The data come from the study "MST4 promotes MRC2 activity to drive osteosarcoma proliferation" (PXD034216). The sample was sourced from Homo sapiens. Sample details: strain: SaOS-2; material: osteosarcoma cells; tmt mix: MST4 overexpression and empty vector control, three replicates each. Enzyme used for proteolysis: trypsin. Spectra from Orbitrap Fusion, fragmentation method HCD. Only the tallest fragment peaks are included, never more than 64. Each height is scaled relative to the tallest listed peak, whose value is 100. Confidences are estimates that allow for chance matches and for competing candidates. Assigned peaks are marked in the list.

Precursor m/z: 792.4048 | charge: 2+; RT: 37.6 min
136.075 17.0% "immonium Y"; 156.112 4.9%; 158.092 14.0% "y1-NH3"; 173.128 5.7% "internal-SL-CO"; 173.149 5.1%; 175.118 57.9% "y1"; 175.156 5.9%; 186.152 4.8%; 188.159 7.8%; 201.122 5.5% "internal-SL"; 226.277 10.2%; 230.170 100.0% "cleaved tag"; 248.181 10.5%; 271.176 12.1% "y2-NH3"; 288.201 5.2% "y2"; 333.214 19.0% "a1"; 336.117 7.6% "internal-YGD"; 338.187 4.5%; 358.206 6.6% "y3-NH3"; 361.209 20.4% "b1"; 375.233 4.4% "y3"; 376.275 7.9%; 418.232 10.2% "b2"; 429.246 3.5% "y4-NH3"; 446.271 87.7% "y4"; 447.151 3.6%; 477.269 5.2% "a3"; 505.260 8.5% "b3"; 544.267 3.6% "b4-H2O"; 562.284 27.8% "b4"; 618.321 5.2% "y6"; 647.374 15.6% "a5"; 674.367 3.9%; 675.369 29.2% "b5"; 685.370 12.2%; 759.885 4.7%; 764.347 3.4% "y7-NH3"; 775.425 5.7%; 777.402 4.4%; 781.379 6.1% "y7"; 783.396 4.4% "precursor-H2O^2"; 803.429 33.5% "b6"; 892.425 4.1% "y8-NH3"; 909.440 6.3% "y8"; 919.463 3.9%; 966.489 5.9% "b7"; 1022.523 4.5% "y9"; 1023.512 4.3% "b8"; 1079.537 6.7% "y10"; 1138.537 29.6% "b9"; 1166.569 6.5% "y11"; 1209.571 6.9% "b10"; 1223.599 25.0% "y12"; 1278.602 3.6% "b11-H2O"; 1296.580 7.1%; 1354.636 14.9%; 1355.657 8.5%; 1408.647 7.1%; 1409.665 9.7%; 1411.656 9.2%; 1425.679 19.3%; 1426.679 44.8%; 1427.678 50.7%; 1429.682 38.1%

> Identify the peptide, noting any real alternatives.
{"[TMT6plex]-MGSGIQYGDASLR": "confident, 99%"}

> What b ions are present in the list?
b1, b2, b3, b4, b5, b6, b7, b8, b9 and b10.

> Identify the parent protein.
Ras-related protein Rab-4B (RAB4B, P61018), residues 183 to 195.

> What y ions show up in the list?
y1, y2, y3, y4, y6, y7, y8, y9, y10, y11 and y12.

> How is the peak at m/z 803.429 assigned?
What appears at m/z 803.429 is b6, namely the first 6 residues (MGSGIQ), charge 1+.